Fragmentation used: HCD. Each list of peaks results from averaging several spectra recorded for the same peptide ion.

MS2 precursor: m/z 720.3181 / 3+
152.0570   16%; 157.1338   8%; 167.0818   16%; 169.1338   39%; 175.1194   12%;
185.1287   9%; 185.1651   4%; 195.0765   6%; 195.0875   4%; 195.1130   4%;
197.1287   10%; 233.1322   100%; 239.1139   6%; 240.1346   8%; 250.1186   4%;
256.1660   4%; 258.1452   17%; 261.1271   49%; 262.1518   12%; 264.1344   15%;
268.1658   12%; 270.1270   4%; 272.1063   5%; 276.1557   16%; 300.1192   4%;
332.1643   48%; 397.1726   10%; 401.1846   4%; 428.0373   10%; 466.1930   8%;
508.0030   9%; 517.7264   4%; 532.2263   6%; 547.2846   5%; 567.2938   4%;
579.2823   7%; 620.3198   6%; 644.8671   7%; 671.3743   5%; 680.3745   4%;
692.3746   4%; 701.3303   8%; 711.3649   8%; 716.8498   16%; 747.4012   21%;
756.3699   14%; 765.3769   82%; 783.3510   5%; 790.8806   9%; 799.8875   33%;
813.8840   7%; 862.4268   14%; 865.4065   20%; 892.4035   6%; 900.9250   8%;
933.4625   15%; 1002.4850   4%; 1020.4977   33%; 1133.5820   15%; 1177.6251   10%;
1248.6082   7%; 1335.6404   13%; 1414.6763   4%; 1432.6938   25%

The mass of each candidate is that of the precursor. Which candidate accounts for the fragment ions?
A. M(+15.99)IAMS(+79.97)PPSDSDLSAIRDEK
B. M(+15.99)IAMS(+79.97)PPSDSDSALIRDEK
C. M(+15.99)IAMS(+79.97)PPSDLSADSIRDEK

Choice C (M(+15.99)IAMS(+79.97)PPSDLSADSIRDEK). Matched b and y ions per candidate: 11 for A, 11 for B and 15 for C.

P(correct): 99%
Fragment matches: 276.16 = y2 +EK; 547.28 = y4 +RD; 747.40 = y6 +SI; 862.43 = y7 +D; 933.46 = y8 +A; 1020.50 = y9 +S; 1133.58 = y10 +L; 567.29 = y10^2; 1248.61 = y11 +D; 1335.64 = y12 +S; 1432.69 = y13 +P; 716.85 = y13^2; 765.38 = y14^2 +P; 261.13 = b2 +M(+15.99)I; 332.16 = b3 +A; 258.15 = y2-18; 1002.49 = y9-18; 1414.68 = y13-18; 756.37 = y14-18^2; 799.89 = y15-98^2; 865.41 = y16-98^2; 900.93 = y17-98^2; 197.13 = b2-64; 268.17 = b3-64; 532.23 = b5-98; 233.13 = a2; 157.13 = internal IA-28; 185.13 = internal IA; 195.11 = internal PP; 300.12 = internal PSD; 397.17 = internal PPSD; 401.18 = internal RDE